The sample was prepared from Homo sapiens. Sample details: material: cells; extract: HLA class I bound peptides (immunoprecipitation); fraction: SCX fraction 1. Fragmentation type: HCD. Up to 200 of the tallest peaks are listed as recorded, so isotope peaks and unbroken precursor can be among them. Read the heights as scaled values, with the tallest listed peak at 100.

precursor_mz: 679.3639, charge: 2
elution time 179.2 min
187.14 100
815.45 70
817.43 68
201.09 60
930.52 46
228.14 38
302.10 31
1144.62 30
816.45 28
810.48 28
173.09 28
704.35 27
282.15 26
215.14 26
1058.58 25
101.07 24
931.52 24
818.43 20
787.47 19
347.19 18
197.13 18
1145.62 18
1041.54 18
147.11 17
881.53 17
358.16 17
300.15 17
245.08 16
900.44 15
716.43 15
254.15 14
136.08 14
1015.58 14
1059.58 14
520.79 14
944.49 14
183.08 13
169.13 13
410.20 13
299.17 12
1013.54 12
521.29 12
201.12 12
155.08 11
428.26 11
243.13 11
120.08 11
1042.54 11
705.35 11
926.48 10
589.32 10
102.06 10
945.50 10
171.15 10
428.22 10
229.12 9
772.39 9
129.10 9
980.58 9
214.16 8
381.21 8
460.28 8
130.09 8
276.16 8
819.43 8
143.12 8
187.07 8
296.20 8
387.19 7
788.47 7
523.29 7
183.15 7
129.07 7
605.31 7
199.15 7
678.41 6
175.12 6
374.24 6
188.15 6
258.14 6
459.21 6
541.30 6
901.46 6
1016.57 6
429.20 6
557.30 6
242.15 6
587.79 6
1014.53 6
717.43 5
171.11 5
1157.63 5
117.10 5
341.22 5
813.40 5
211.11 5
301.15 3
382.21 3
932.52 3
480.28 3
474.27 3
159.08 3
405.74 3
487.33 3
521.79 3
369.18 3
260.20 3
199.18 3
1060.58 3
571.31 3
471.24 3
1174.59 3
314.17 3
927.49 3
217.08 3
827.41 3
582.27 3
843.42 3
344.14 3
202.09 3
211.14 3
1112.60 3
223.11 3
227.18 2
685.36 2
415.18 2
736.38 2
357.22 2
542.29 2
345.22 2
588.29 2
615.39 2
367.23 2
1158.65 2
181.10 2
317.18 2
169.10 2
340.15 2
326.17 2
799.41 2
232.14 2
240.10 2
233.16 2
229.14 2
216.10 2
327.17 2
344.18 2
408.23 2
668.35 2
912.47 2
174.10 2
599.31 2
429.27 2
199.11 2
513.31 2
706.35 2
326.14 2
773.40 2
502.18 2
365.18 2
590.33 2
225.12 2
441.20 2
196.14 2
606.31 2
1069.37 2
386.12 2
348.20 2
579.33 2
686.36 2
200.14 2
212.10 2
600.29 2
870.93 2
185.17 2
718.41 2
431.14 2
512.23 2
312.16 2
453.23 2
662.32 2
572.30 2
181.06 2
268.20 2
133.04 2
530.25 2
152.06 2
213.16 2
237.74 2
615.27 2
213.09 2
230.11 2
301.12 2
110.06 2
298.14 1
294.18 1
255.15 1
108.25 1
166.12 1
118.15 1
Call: Q(deam)AVQILDELAEK
Chance of being right: 0.99
Other possibilities: none
Mods: deamidation on Q1
Mass error: -0.3 ppm
Matched intensity: 38%
Bond coverage: 10 of 11
Source protein: Endophilin-A2 (SH3GL1, Q99961)
Location: 228-239
Observed mass: 1356.713 Da
Ions assigned: imm(Q) = 101.07 | a1 = 102.06 | y1-H2O = 129.10 | y1-NH3 = 130.09 | y1 = 147.11 | a2 = 173.09 | a2 isotope = 174.10 | b2-H2O = 183.08 | b2 = 201.09 | b2 isotope = 202.09 | y2-H2O = 258.14 | y2 = 276.16 | b3-H2O = 282.15 | int. AVQ = 299.17 | b3 = 300.15 | int. ELA = 314.17 | int. LDE-H2O = 340.15 | int. VQI = 341.22 | y3 = 347.19 | y3 isotope = 348.20 | int. LDE = 358.16 | b4-H2O = 410.20 | b4 = 428.22 | y4 = 460.28 | int. ILDE = 471.24 | y9-H2O++ = 520.79 | y9-H2O++ isotope = 521.29 | y9-H2O++ 2nd isotope = 521.79 | b5-H2O = 523.29 | b5 = 541.30 | y5-H2O = 571.31 | y10++ = 579.33 | y5 = 589.32 | y5 isotope = 590.33 | y6 = 704.35 | y6 isotope = 705.35 | y7 = 817.43 | y7 isotope = 818.43 | y8 = 930.52 | y8 isotope = 931.52 | y8 2nd isotope = 932.52 | y9-NH3 = 1041.54 | y9-NH3 isotope = 1042.54 | y9 = 1058.58 | y9 isotope = 1059.58 | y9 2nd isotope = 1060.58